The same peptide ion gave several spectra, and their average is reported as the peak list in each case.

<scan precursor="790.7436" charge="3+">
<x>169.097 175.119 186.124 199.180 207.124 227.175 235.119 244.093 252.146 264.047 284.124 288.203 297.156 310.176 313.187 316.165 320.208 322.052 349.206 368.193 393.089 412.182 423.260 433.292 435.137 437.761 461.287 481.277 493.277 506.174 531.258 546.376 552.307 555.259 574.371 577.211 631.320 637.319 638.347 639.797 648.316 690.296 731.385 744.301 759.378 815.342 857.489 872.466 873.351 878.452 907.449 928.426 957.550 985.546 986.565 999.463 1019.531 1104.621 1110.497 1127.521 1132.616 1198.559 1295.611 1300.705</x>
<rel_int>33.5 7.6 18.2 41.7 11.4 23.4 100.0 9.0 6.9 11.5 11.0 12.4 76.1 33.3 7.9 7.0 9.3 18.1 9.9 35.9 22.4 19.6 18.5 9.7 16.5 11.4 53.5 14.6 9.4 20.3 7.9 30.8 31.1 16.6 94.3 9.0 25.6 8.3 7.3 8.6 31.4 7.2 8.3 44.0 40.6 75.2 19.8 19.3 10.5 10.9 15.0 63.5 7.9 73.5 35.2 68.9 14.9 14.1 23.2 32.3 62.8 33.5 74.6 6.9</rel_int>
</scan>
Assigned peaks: a2 at 199.180, b2 at 227.175, int(PAD) at 284.124, int(PAQ) at 297.156, y2 at 310.176, int(QAL) at 313.187, int(FPA) at 316.165, int(PAQA) at 368.193, int(PADQ) at 412.182, y3 at 423.260, a4 at 433.292, b4 at 461.287, int(PAQAL) at 481.277, b9++ at 493.277, a5 at 546.376, y4 at 552.307, b5 at 574.371, int(PHIPAD) at 631.320, b8 at 857.489, a9 at 957.550, b9 at 985.546, b9 iso1 at 986.565, a10 at 1104.621, b10 at 1132.616, b12 at 1300.705
Sequences that fit:
1) LLPHIPADQFPAQALAC[Dioxidation]ELYK, 99%
Formula: C109H168N26O31S; Calculated monoisotopic mass: 2369.2090 Da; Share of listed intensity explained: 45%; Backbone bonds with an ion: 10 of 20; Protein: Tryptophanase (tnaA, P0A853); Protein positions: 367-387; Taxon: Escherichia coli; Order not shown by the fragments: P3-H4, P6-D8, P11-A12, Q13-C17, Y20-K21

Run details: The specimen is from Escherichia coli. Fragmented using HCD.